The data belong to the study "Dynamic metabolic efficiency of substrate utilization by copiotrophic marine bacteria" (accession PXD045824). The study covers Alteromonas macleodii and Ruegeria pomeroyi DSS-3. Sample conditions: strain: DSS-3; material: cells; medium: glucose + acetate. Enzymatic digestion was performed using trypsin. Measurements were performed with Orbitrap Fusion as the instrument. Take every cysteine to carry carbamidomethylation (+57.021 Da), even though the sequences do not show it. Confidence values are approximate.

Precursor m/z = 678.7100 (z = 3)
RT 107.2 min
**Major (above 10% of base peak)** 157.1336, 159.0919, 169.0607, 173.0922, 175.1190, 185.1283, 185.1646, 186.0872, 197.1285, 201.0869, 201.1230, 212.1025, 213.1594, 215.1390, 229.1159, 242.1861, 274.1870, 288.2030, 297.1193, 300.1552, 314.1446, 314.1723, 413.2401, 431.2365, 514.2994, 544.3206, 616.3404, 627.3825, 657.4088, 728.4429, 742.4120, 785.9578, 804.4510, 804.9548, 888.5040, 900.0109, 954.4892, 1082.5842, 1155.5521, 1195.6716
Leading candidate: GQQLAELVIKPDDLPEIR [almost certain, 99%]
PTMs: none
Elemental formula: C90H152N24O29
Monoisotopic mass: 2033.1157 Da
Precursor mass error: -3.7 ppm
Explained intensity: 63%
Precursor neutral mass: 2033.108 Da
Order not fixed by the main ion series: G1-Q2, A5-V8, P11-D12, P15-E16
Peak assignments:
157.1336: internal LA-CO
169.0607: b2-NH3
175.1190: y1
185.1283: internal LA
185.1646: internal LV-CO
186.0872: b2
201.1230: internal DL-CO
213.1594: internal LV
229.1159: internal DL
242.1861: internal IK
288.2030: y2
297.1193: b3-NH3
314.1446: b3
314.1723: internal LAE
413.2401: internal AELV
514.2994: y4
627.3825: y5
742.4120: y6
804.4510: y14++
804.9548: y14++ isotope
954.4892: y8
1082.5842: y9
1195.6716: y10
Likely also present: AEVEVTDAEMTQAILGQAR [z=3] - b2 201.0869, b3 300.1552, y4 431.2365, y5 544.3206, y6 657.4088, y7 728.4429